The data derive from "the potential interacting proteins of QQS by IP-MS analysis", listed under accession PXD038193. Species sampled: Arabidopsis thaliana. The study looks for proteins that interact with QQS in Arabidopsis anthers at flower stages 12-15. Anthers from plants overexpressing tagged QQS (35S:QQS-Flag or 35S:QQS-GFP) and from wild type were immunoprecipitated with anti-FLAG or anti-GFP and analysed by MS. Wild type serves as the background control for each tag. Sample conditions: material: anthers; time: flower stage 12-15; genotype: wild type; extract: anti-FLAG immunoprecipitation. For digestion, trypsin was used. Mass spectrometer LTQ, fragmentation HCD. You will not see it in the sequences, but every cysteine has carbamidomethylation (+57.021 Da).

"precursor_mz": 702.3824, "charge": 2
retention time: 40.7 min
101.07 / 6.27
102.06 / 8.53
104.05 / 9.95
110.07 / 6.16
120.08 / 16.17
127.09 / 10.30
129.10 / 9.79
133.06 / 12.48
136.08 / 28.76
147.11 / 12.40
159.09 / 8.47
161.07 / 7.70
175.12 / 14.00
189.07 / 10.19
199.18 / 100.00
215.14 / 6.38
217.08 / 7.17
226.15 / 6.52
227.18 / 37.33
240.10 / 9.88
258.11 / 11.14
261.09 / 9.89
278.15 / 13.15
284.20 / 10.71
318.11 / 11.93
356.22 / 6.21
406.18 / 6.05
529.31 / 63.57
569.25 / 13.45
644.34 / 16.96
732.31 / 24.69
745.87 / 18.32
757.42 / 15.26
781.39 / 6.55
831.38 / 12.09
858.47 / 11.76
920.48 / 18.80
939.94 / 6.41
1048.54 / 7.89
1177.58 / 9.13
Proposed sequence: LLEQYLDPSAVR
Conf.: near certain
Elemental formula: C63H102N16O20 | Mass error: +3.3 ppm | Matched intensity: 57% | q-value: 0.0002 | Observed mass: 1402.750 Da | Order not fixed by the main ion series: P8-V11
Ion assignments: y1 = 175.12, y5 = 529.31, y6 = 644.34, y7 = 757.42, y8 = 920.48, y9 = 1048.54, y10 = 1177.58, b2 = 227.18, b3 = 356.22, a2 = 199.18, int(EQ-H2O) = 240.10, int(EQ) = 258.11, imm(Q) = 101.07, imm(E) = 102.06, imm(Y) = 136.08